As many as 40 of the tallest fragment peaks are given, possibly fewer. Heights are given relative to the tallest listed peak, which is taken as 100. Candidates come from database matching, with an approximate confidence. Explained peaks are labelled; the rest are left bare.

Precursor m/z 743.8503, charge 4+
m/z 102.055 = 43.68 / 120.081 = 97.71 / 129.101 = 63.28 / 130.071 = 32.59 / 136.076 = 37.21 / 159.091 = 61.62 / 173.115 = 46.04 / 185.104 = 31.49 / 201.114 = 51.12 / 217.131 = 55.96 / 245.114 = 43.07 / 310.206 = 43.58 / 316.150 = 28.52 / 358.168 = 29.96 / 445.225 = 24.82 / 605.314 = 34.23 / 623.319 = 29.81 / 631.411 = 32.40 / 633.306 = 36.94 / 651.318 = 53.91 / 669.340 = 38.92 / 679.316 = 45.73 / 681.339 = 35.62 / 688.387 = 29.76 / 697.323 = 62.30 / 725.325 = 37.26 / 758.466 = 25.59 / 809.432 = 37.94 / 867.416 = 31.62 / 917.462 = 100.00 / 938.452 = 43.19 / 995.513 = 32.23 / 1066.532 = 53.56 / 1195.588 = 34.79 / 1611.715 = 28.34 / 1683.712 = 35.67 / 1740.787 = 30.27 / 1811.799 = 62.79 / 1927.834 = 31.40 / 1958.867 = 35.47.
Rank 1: unassigned
Measured neutral mass: 2971.372 Da

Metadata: Digested with trypsin.